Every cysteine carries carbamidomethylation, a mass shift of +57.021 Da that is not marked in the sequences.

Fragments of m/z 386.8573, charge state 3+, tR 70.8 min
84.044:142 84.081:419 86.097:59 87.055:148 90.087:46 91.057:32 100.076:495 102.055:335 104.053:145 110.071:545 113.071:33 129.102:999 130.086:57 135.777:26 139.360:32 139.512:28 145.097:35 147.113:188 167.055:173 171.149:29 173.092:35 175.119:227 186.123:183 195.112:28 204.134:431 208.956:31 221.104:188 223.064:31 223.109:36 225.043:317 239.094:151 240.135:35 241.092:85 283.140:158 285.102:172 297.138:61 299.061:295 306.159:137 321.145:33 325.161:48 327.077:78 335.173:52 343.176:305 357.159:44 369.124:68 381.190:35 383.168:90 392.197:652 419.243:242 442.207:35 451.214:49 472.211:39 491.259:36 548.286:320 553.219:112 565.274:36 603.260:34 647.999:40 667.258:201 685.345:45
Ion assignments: {"y1 +R": 175.119, "y2 +M": 306.159, "y3 +I": 419.243, "y4 +E": 548.286, "y5 +H": 685.345, "y5²⁺": 343.176, "y7²⁺ +SE": 451.214, "b3²⁺ +EKS": 173.092, "y7-H2O²⁺": 442.207, "b2-H2O": 240.135, "b5-H2O²⁺": 297.138, "a1": 102.055, "imm. E-H2O": 84.044, "imm. K-NH3": 84.081, "imm. L/I": 86.097, "imm. M": 104.053, "imm. H": 110.071}
Call: EKSEHEIMR
Estimated confidence: confident, 99%
Close rivals: none
Mods: none; Formula: C47H79N15O17S; Explained intensity: 34%; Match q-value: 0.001; From protein: NADP-specific glutamate dehydrogenase (gdhA, Q9ZKD8); Taxon: Helicobacter pylori; Precursor neutral mass: 1157.550 Da; Order not fixed by the main ion series: E1-K2

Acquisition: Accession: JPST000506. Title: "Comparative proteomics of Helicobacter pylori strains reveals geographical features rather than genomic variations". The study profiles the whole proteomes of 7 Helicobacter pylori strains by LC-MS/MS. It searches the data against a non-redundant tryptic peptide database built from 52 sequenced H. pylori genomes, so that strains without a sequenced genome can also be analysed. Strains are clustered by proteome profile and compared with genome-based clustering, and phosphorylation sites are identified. Recorded for this sample: organism: Helicobacter pylori. Peptides were produced with trypsin as the protease.